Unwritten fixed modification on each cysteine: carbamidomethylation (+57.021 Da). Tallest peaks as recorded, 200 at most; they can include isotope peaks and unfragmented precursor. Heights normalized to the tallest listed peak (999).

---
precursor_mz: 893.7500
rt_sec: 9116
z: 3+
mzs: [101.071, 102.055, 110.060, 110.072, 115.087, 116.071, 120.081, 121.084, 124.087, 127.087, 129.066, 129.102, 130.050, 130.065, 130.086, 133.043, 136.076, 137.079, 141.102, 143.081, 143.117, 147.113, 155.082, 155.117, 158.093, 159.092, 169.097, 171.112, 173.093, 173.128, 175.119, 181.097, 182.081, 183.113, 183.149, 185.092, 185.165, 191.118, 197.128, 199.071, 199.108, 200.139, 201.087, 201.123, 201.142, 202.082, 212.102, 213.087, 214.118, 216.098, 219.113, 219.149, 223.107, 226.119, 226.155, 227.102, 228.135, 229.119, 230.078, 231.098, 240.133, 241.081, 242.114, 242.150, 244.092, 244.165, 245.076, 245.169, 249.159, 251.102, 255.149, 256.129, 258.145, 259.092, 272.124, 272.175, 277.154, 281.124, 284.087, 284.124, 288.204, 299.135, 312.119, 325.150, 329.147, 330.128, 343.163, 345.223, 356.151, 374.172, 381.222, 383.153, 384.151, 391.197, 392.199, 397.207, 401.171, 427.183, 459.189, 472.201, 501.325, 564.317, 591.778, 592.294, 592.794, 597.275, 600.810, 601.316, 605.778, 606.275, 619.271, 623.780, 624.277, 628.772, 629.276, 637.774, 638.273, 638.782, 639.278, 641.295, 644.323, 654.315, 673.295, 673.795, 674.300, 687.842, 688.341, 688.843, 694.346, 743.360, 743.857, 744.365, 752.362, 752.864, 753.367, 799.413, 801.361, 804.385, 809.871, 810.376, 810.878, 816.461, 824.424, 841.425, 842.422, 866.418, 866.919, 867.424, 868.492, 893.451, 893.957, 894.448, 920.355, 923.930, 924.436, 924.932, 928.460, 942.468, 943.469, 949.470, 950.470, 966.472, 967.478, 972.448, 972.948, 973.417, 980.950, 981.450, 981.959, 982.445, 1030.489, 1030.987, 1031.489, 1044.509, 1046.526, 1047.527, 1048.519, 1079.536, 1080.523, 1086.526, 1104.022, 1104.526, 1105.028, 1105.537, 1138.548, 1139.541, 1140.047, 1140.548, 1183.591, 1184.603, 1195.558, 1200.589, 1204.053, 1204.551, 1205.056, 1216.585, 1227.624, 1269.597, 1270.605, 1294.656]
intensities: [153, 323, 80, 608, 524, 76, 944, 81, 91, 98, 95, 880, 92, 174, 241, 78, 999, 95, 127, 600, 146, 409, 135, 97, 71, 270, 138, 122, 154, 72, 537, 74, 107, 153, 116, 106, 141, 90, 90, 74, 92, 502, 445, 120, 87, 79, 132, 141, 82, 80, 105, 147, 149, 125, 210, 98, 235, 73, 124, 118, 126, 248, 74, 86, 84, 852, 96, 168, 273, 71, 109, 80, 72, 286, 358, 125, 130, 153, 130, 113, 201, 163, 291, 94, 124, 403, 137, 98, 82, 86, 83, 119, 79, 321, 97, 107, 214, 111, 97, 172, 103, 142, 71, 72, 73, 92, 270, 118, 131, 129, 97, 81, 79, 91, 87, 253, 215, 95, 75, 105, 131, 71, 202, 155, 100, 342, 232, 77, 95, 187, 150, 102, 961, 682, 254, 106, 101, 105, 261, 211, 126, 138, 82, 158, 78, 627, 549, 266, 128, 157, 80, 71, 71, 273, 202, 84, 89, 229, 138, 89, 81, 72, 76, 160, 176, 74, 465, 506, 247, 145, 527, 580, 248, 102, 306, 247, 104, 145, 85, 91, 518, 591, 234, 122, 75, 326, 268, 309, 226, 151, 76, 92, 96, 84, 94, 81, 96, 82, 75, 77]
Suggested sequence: AAEEAFVNDIDESSPGTEWERVAR with an M+1 precursor (probable)
Theoretical neutral mass: 2677.2256 Da; Intensity explained: 57%; Cleavages seen: 17 of 23; Source protein: Clathrin light chain A (CLTA, P09496); Order not shown by the fragments: P15-G16, T17-E20, V22-A23
Peak assignments: y1 +R = 175.119; y3 +VA = 345.223; y4 +R = 501.325; y8 = 1046.526; y10++ +PG = 600.810; y11++ +S = 644.323; y12++ +S = 687.842; y13++ +E = 752.362; y14++ +D = 809.871; y15++ +I = 866.418; y16++ +D = 923.930; y17++ +N = 980.950; y18++ +V = 1030.489; y19++ +F = 1104.022; y20++ +A = 1139.541; y21++ +E = 1204.053; b2 +AA = 143.081; b3 +E = 272.124; b4 +E = 401.171; b5 +A = 472.201; b6 +F = 619.271; y1-NH3 = 158.093; y6-NH3 = 799.413; y7-NH3 = 928.460; y9-NH3 = 1086.526; y10-NH3 = 1183.591; y10-NH3++ = 592.294; y13-H2O++ = 743.360; y14-NH3++ = 801.361; y17-NH3++ = 972.448; y21-NH3++ = 1195.558; b4-H2O = 383.153; a2 = 115.087; int. PG-CO = 127.087; int. VA-CO = 143.117; int. PG = 155.082; int. VA = 171.112; int. AE-CO = 173.093; int. SP = 185.092; int. AF-CO = 191.118; int. AE = 201.087; int. DI-CO = 201.123; int. ND-CO = 202.082; int. TE-H2O = 213.087; int. VN = 214.118; int. AF = 219.113; int. DI = 229.119; int. ND = 230.078; int. TE = 231.098; int. EE-H2O = 241.081; int. SPG = 242.114; int. DE = 245.076; int. PGT = 256.129; int. EE = 259.092; int. AEE-H2O = 312.119; int. VND = 329.147; int. AEE = 330.128; int. NDI = 343.163; E immonium = 102.055; F immonium = 120.081; W immonium = 159.092; F immonium 13C = 121.084; y10-NH3++ 13C = 592.794; y10++ 13C = 601.316; y12++ 13C = 688.341; y12++ 13C2 = 688.843; y13-H2O++ 13C = 743.857; y13-H2O++ 13C2 = 744.365; y13++ 13C = 752.864; y13++ 13C2 = 753.367; y14++ 13C = 810.376; y14++ 13C2 = 810.878; y15++ 13C = 866.919; y15++ 13C2 = 867.424; y16++ 13C = 924.436; y16++ 13C2 = 924.932; y17-NH3++ 13C = 972.948; y17++ 13C = 981.450; y17++ 13C2 = 981.959; y18++ 13C = 1030.987; y18++ 13C2 = 1031.489; y8 13C = 1047.527; y19++ 13C = 1104.526; y19++ 13C2 = 1105.028; y19++ 13C3 = 1105.537; y20++ 13C = 1140.047; y20++ 13C2 = 1140.548; y10-NH3 13C = 1184.603; y21++ 13C = 1204.551; y21++ 13C2 = 1205.056

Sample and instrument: Sample origin: Homo sapiens. Recorded for this sample: material: primary fibroblasts; treatment: interleukin 1-beta; extract: cytoplasmic fraction; method: Q Exactive, data-dependent, label-free. Fragmentation = HCD.